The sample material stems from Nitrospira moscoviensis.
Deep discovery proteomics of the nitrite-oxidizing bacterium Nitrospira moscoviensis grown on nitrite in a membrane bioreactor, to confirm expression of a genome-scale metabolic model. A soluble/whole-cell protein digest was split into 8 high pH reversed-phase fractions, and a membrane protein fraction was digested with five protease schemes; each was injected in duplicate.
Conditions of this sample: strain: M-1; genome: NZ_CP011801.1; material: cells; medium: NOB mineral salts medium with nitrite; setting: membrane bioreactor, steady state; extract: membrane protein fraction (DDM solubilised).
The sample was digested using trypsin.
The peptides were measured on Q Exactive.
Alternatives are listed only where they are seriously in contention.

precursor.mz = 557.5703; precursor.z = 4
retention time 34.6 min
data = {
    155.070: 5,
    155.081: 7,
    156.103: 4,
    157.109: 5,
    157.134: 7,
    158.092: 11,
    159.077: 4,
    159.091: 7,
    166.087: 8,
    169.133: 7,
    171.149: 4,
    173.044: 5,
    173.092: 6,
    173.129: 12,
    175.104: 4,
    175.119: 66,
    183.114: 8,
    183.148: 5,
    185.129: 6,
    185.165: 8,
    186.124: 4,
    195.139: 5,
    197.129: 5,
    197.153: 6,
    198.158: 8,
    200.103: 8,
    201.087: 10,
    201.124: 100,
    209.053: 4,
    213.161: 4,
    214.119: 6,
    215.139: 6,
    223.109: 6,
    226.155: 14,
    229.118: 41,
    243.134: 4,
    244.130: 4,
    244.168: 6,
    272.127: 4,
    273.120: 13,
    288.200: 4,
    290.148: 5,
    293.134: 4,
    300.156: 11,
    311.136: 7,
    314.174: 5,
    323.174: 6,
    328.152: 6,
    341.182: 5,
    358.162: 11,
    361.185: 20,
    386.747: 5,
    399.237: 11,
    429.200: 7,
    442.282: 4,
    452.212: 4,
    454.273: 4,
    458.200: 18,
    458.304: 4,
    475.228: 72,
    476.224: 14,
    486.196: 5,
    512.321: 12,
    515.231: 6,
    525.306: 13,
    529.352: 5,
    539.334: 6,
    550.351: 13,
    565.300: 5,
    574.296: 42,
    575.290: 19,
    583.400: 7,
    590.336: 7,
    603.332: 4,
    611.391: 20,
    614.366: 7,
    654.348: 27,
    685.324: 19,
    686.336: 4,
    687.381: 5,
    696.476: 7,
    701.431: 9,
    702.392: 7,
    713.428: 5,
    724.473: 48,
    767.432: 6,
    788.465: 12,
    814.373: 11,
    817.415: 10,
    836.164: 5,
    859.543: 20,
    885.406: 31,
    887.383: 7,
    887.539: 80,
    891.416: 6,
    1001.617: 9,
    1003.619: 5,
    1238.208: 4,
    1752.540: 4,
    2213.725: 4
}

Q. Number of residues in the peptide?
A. Its length is 19 residues.

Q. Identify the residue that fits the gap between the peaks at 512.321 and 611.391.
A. The gap comes to 99.070. The residue that fits is valine (V), residue mass 99.068.

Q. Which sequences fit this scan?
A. RIEIVLYPKDLAEIVNADR
Est. probability: 99%
Competing matches: n/a

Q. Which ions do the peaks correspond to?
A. 157.109 y1-18; 158.092 y1-17; 175.119 y1; 273.120 y2-17; 290.148 y2; 300.156 int. DLA; 314.174 int. LAE; 341.182 int. PKD; 361.185 y3; 399.237 b3; 429.200 int. DLAE; 458.200 y4-17; 475.228 y4; 512.321 b4; 525.306 int. PKDLA; 574.296 y5; 611.391 b5; 614.366 b10(2+); 654.348 int. PKDLAE; 687.381 y6; 696.476 a6; 724.473 b6; 859.543 a7; 887.539 b7

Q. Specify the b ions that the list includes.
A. b3, b4, b5, b6, b7 and b10.